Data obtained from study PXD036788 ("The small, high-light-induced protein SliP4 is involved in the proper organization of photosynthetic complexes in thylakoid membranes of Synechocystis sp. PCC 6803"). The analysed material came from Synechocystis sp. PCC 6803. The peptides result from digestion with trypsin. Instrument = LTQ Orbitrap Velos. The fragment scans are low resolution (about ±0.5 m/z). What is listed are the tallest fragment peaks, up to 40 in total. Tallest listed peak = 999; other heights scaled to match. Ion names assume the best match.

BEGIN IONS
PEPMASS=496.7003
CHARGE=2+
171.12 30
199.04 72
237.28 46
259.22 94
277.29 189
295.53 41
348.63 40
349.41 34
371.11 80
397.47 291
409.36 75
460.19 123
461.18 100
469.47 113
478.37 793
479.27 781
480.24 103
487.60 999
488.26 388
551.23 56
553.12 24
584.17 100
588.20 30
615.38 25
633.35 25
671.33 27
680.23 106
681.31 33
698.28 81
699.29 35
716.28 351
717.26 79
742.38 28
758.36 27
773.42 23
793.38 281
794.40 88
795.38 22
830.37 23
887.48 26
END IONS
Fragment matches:
487.60 precursor-H2O^2
478.37 b5-H2O
716.28 b7
277.29 y4
584.17 y7
259.22 y4-H2O
698.28 b7-H2O
717.26 b7+i
409.36 b4
699.29 b7-H2O+i
671.33 y8
758.36 y9
887.48 b10
553.12 b6
830.37 b9
773.42 b8
Possible peptides:
1) FSSSSGYGGGS, probability 0.99
Formula: C41H57N11O18
Theoretical neutral mass: 991.3883 Da
Explained intensity: 50%
Precursor neutral mass: 991.386 Da
Termini: one end was not made by the enzyme
Order taken from the database: F1-S2, S5-G6